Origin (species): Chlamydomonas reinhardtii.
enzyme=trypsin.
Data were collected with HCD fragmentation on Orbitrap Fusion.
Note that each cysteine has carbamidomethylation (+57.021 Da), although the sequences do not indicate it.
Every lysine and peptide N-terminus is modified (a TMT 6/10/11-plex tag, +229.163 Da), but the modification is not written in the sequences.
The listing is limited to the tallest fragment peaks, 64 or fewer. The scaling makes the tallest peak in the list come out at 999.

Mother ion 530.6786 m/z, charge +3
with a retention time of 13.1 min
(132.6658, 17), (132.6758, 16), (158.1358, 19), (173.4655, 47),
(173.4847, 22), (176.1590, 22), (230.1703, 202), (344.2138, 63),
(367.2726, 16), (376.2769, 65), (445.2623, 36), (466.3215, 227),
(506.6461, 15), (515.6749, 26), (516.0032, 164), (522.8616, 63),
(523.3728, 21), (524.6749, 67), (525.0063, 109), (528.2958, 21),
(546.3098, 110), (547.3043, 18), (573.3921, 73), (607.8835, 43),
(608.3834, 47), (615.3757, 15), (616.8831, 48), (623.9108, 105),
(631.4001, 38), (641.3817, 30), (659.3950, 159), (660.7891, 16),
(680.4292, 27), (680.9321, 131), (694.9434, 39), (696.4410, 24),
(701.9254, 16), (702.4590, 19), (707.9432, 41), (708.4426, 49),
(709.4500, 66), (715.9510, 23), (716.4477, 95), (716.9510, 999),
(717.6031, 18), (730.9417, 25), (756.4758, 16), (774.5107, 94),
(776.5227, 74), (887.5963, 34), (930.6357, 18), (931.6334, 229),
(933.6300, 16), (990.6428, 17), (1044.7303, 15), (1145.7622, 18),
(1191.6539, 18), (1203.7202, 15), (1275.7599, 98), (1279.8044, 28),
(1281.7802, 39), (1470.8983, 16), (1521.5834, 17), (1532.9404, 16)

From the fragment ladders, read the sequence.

From precursor m/z 530.6786 and charge 3+, the neutral mass comes to 1589.014 Da.

y ladder as read from the C-terminus, with water plus a proton (19.018) as the base:
y1 376.2769: +357.2591 = K(+229.16)
y ion 931.6334: +555.3565 = a stretch of undetermined residues
y ion 1044.7303: +113.0969 = L/I
y ion 1145.7622: +101.0319 = T
The whole peptide (MH+) lies 444.26 above the last y ion, matching perhaps N + T, or Q + S, after taking off the terminal +229.16 (order unknown)

b fragments, read from the N-terminus, starting with one proton (1.007):
b1 344.2138: +343.2065 = N with the terminal +229.16
b2 445.2623: +101.0485 = T
b3 546.3098: +101.0475 = T
b4 659.3950: +113.0852 = L/I

Reading, N- to C-terminus: NTTL[555.3565]K (unresolved stretches are given as masses). Read L as L or I.

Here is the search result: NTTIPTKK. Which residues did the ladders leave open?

PTK[TMT6plex] accounts for the 555.3565 gap (calc. 555.358).
Calculated mass 1589.012 Da; observed 1589.014 Da.

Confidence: confident
Peak assignments:
931.63 y4
466.32 y4^2
230.17 tag ion
659.40 b4
546.31 b3
525.01 precursor-17^3
623.91 y7^2
573.39 y6^2
524.67 precursor-18^3
376.28 y1
344.21 b1
522.86 y5^2
608.38 b7^2+i
607.88 b7^2
631.40 a4
445.26 b2
641.38 b4-18
528.30 b3-18
1145.76 y6
367.27 y2^2
1044.73 y5